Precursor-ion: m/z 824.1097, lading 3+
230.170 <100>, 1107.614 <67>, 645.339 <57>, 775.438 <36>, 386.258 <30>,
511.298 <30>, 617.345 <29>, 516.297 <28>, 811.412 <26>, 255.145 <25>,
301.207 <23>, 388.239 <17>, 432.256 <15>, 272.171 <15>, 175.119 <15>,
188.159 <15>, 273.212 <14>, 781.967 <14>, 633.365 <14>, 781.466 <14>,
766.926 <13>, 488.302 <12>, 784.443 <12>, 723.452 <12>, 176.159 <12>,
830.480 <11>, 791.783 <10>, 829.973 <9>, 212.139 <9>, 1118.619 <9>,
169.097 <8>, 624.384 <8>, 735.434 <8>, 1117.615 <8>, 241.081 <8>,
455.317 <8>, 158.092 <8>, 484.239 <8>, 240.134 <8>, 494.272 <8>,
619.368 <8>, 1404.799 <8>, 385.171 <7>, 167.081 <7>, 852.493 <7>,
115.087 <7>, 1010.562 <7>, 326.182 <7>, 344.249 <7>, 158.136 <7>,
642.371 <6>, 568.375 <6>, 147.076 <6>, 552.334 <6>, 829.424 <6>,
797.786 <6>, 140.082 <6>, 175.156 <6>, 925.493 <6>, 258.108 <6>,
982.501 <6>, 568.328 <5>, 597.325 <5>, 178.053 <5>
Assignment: (tmt)-ASQEPS(ph)PK(tmt)PGTEVIPAAPR - 0.99
Modified residues: a TMT 6/10/11-plex tag on the N-terminus, phosphorylation on S6 and a TMT 6/10/11-plex tag on K8
Mass error: +1.6 ppm
Intensity explained: 66%
From protein: FLYWCH family member 2 (FLYWCH2, Q96CP2)
Location: 16-34
Protein's organism: Homo sapiens
Matched peaks:
230.170 <100> whole tag, 1107.614 <67> y11, 645.339 <57> b4, 775.438 <36> ?, 386.258 <30> ?,
511.298 <30> y5, 617.345 <29> a4, 516.297 <28> b3, 811.412 <26> b6-H3PO4, 255.145 <25> y2-NH3,
301.207 <23> b1, 388.239 <17> b2, 432.256 <15> ?, 272.171 <15> y2, 175.119 <15> y1,
188.159 <15> ?, 273.212 <14> a1, 781.967 <14> y13²⁺ 13C, 633.365 <14> b8-H3PO4²⁺, 781.466 <14> y13²⁺,
766.926 <13> ?, 488.302 <12> a3, 784.443 <12> ?, 723.452 <12> y7, 176.159 <12> ?,
830.480 <11> ?, 791.783 <10> ?, 829.973 <9> ?, 212.139 <9> ?, 1118.619 <9> ?,
169.097 <8> int PA, 624.384 <8> y6, 735.434 <8> ?, 1117.615 <8> ?, 241.081 <8> ?,
455.317 <8> int PK(tmt), 158.092 <8> y1-NH3, 484.239 <8> int PGTEV, 240.134 <8> int PAA, 494.272 <8> y5-NH3,
619.368 <8> ?, 1404.799 <8> ?, 385.171 <7> int PGTE, 167.081 <7> ?, 852.493 <7> y8,
115.087 <7> ?, 1010.562 <7> y10, 326.182 <7> y3-NH3, 344.249 <7> ?, 158.136 <7> ?,
642.371 <6> ?, 568.375 <6> ?, 147.076 <6> ?, 552.334 <6> ?, 829.424 <6> ?,
797.786 <6> ?, 140.082 <6> ?, 175.156 <6> ?, 925.493 <6> ?, 258.108 <6> int QE,
982.501 <6> ?, 568.328 <5> ?, 597.325 <5> int PGTEVI, 178.053 <5> ?

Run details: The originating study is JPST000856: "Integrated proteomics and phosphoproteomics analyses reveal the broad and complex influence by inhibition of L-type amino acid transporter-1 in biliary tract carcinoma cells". The specimen is from Homo sapiens. Sample details: strain: KKU-100; material: biliary tract cancer cells; extract: IMAC phosphopeptide enrichment. The peptides come from proteins digested with trypsin. Instrument used: Q Exactive.